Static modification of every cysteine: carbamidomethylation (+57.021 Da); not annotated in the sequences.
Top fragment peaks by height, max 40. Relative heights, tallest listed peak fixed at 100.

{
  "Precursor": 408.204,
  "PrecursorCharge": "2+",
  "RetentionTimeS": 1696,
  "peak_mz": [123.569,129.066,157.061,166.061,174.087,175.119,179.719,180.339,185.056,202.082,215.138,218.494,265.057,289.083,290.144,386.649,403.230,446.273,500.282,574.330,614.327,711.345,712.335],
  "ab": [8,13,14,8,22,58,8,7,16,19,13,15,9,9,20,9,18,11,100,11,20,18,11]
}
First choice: NSNPLDR [0.99]
PTMs: none | Elemental formula: C32H54N12O13 | Explained intensity: 63% | Bonds covered: 5 of 6 | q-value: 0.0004 | Source protein: Actin cortical patch protein Sur7 (KXV57_003255, A0A229Y7E0) | Protein's organism: Aspergillus fumigatus | Neutral mass: 814.393 Da
Fragment matches: 174.087 = a2, 175.119 = y1, 185.056 = b2-NH3, 202.082 = b2, 290.144 = y2, 403.230 = y3, 500.282 = y4, 614.327 = y5

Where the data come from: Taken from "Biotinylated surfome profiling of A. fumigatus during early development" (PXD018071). Source species: Aspergillus fumigatus CEA10. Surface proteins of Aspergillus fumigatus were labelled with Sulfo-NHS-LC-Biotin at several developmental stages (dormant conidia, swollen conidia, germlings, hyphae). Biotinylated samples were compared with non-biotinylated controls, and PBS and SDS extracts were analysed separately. Recorded for this sample: strain: CEA10; extract: SDS buffer extract. Proteins were subjected to digestion with trypsin. The mass spectrometer was Q Exactive HF.